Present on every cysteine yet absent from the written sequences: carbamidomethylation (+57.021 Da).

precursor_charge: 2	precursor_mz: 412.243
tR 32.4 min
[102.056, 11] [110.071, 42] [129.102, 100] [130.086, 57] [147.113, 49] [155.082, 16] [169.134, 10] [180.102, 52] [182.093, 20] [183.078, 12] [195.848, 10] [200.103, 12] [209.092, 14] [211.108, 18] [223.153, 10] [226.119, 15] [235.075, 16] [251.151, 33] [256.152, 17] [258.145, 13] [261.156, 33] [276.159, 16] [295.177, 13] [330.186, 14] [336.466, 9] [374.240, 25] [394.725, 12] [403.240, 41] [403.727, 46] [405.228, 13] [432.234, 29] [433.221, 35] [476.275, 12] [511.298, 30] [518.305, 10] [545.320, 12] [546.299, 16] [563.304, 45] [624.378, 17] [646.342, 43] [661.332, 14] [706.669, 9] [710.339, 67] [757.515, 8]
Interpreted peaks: 147.113 -> y(1)+ +K, 261.156 -> y(2)+ +N, 374.240 -> y(3)+ +L, 511.298 -> y(4)+ +H, 256.152 -> y(4)++, 624.378 -> y(5)+ +I, 200.103 -> b(2)+ +QA, 129.102 -> y(1)-H2O+, 130.086 -> y(1)-NH3+, 182.093 -> b(2)-H2O+, 183.078 -> b(2)-NH3+, 295.177 -> b(3)-H2O+, 432.234 -> b(4)-H2O+, 433.221 -> b(4)-NH3+, 545.320 -> b(5)-H2O+, 546.299 -> b(5)-NH3+, 330.186 -> b(6)-H2O++, 403.240 -> prec-H2O++, 403.727 -> prec-NH3++, 223.153 -> internal IH-CO, 251.151 -> internal IH, 110.071 -> Imm-H
Candidate sequences: {"QAIHLNK": 0.99}
Chemical formula: C36H62N12O10
Protein's organism: Saccharomyces cerevisiae
Measured neutral mass: 822.471 Da
Stretches of unproven order: Q1-A2

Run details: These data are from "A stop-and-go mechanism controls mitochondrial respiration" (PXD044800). organism=Saccharomyces cerevisiae. Experimental condition: material: mitochondria. The proteins underwent trypsin digestion. The instrument in this experiment was Orbitrap Exploris 480.